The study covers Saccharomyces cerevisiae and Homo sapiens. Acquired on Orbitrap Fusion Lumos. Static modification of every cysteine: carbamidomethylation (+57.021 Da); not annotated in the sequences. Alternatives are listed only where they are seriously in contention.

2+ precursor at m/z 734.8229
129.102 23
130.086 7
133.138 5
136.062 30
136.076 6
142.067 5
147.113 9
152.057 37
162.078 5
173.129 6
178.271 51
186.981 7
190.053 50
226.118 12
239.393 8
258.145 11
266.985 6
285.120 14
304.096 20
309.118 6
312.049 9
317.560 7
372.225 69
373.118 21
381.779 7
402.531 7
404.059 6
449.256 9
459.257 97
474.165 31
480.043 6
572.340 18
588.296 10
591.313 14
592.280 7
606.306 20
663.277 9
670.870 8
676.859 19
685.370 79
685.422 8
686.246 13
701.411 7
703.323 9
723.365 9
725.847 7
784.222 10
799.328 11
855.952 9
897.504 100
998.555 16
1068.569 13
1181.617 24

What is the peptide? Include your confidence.
[+42.0106]-M[+15.9949]NS[+79.9663]TPDLISPQK, probability 95%

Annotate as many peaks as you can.
129.102 -> y1-H2O; 130.086 -> y1-NH3; 147.113 -> y1; 190.053 -> b1; 226.118 -> int PQ; 258.145 -> y2-NH3; 304.096 -> b2; 372.225 -> y3; 373.118 -> b3-H3PO4; 449.256 -> y8++; 459.257 -> y4; 474.165 -> b4-H3PO4; 572.340 -> y5; 591.313 -> y11-H3PO4++; 685.422 -> y6; 686.246 -> b6-H3PO4; 784.222 -> b6; 799.328 -> b7-H3PO4; 897.504 -> y8; 998.555 -> y9; 1181.617 -> y11-H3PO4

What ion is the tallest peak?
The ion y8 gives the peak at m/z 897.504; it corresponds to the last 8 residues (PDLISPQK), charge 1+.